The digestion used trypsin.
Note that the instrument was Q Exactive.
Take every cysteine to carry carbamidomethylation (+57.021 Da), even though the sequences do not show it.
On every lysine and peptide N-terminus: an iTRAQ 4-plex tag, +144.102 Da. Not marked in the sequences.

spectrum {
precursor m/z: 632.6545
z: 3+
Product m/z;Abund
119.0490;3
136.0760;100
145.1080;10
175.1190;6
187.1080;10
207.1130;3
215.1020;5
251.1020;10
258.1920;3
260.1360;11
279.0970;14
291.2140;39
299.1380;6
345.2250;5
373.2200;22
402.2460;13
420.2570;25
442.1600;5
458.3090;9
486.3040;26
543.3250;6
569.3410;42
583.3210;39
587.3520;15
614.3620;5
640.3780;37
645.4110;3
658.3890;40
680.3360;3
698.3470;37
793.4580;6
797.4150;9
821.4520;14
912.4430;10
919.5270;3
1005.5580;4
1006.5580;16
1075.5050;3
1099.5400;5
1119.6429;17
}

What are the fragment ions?
291.2140 (y1+), 420.2570 (y2+), 583.3210 (y3+), 698.3470 (y4+), 797.4150 (y5+), 912.4430 (y6+), 1075.5050 (y7+), 260.1360 (b1+), 373.2200 (b2+), 486.3040 (b3+), 587.3520 (b4+), 658.3890 (b5+), 821.4520 (b6+), 1099.5400 (b8+), 402.2460 (y2-H2O+), 680.3360 (y4-H2O+), 569.3410 (b4-H2O+), 640.3780 (b5-H2O+), 345.2250 (a2+), 458.3090 (a3+), 793.4580 (a6+), 187.1080 (internal DV-CO), 215.1020 (internal DV), 251.1020 (internal YD-CO), 279.0970 (internal YD), 442.1600 (internal YYD), 136.0760 (imm(Y)), 145.1080 (whole tag)

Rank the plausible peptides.
#1 DLLTAYYDVDYEK (99%)

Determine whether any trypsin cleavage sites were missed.
No.